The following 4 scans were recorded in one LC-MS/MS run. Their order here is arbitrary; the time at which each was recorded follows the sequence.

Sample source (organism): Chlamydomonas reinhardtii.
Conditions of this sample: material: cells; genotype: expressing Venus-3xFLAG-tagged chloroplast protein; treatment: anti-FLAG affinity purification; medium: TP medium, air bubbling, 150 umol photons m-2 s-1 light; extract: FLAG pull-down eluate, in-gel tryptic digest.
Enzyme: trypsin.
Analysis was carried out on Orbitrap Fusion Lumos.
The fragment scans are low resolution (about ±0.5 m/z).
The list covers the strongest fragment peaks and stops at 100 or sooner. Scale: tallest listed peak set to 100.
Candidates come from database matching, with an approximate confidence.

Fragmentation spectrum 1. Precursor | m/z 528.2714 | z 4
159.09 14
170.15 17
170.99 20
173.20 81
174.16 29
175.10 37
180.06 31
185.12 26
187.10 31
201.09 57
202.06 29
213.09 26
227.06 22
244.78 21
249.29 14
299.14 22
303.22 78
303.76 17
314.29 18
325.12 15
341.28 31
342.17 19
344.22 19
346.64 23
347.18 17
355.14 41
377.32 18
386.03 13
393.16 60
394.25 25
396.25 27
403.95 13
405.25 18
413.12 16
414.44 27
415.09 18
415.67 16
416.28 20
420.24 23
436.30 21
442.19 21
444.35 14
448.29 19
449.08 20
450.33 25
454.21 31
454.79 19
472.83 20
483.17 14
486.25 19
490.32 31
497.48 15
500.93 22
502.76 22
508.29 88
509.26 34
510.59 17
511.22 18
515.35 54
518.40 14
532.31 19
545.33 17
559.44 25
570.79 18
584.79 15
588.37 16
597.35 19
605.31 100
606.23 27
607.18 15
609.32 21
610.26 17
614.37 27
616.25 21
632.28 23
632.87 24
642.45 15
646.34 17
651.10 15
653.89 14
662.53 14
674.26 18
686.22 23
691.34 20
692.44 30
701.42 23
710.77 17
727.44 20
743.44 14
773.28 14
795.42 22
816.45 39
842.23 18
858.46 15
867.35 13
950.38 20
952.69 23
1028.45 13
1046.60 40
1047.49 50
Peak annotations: 173.20 [a2], 175.10 [y1], 201.09 [b2], 303.22 [y5++], 314.29 [b3], 393.16 [y3], 508.29 [y4], 509.26 [y4 isotope], 532.31 [b5], 605.31 [y5], 606.23 [y5 isotope], 692.44 [y6], 1046.60 [y10 or b10-H2O]
Proposed sequence: TVLM[Oxidation]AAGLYKPAADSPDFAR (prob. 99%)
Recorded at 33.3 min

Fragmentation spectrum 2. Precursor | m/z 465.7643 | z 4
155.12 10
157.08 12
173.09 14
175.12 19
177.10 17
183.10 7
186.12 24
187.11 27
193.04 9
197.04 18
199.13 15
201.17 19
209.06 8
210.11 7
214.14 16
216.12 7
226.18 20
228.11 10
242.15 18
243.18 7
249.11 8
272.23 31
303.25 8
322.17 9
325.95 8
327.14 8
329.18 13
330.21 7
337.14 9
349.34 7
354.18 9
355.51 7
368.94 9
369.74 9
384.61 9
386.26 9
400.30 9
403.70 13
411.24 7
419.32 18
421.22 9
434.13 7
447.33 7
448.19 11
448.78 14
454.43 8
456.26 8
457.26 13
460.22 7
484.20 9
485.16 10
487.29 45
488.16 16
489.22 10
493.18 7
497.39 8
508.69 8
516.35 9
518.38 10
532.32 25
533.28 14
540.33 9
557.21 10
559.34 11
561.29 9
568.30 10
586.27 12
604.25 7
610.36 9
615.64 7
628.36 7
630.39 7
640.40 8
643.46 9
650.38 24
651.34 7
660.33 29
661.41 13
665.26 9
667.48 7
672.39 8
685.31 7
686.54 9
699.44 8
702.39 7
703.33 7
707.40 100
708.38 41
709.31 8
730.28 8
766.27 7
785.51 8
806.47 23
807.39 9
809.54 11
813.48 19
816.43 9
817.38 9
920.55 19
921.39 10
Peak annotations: 157.08 [y1-H2O or b4++], 175.12 [y1], 214.14 [a3], 242.15 [b3], 272.23 [y2], 400.30 [y3], 487.29 [y4], 488.16 [y4 isotope], 568.30 [y10++ or b12-H2O++], 650.38 [y5], 651.34 [y5 isotope], 707.40 [y6], 708.38 [y6 isotope], 806.47 [y7], 807.39 [y7 isotope], 920.55 [y8], 921.39 [y8 isotope]
Proposed sequence: AAVAGKDLTLNVGYSKPR (prob. 99%)
Recorded at 33.0 min

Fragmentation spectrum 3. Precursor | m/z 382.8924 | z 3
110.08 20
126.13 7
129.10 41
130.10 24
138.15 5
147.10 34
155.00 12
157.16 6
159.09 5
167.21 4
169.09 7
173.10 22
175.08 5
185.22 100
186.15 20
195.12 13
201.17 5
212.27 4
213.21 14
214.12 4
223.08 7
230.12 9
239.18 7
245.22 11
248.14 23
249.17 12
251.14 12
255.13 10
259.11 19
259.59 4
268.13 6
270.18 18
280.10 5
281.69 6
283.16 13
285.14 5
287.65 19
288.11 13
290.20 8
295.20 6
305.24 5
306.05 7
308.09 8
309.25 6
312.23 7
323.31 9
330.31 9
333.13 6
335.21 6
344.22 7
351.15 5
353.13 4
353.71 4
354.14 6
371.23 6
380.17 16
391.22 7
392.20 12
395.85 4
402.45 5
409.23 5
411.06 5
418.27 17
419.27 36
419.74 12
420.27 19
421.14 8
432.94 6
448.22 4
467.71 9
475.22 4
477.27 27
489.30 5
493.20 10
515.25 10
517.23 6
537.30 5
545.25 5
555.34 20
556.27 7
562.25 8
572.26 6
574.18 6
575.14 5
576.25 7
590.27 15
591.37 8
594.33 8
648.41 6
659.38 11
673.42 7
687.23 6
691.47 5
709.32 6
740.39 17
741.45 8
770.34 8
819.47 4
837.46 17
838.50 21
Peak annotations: 110.08 [Imm-H], 129.10 [y1-H2O], 147.10 [y1], 185.22 [a2], 195.12 [b2-H2O], 213.21 [b2], 230.12 [y2-H2O], 248.14 [y2], 287.65 [b6-H2O++], 418.27 [y4], 419.27 [y8++], 467.71 [y9++], 555.34 [y5], 556.27 [y5 isotope], 740.39 [y7], 741.45 [y7 isotope], 837.46 [y8]
Proposed sequence: VIPPGQHGLTK (prob. 99%)
Recorded at 29.0 min

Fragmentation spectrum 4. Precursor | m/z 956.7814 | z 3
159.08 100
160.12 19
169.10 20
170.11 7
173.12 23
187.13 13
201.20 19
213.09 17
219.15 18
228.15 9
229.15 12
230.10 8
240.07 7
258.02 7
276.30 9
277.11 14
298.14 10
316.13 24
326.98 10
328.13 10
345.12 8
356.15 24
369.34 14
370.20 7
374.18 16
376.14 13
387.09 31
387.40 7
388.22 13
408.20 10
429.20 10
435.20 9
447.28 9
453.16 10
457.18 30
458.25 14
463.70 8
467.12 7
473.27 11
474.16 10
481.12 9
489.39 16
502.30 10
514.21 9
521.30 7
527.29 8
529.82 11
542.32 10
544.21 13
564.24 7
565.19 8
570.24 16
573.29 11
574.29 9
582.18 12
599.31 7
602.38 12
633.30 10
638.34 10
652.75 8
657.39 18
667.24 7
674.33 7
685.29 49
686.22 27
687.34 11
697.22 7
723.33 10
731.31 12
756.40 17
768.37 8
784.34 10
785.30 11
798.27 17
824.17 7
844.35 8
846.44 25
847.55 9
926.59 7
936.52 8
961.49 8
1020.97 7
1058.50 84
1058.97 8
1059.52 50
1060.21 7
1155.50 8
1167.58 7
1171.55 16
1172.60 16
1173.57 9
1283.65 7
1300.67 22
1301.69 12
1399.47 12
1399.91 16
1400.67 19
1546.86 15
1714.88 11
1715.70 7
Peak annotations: 159.08 [Imm-W], 173.12 [a2], 201.20 [b2], 374.18 [y3], 387.09 [b3], 489.39 [y4], 529.82 [y9++], 573.29 [b5], 602.38 [y5], 652.75 [b12-H2O++], 674.33 [b6], 731.31 [b7 or y6], 785.30 [b14++], 846.44 [y7], 847.55 [y7 isotope], 961.49 [y8], 1058.50 [y9], 1171.55 [y10], 1283.65 [y11-NH3], 1300.67 [y11], 1301.69 [y11 isotope], 1399.47 [y24++], 1546.86 [y13], 1714.88 [y15], 1715.70 [y15 isotope]
Proposed sequence: AEWADTGFEM[Oxidation]PAFVELPDDELDVKK (prob. 99%)
Recorded at 35.2 min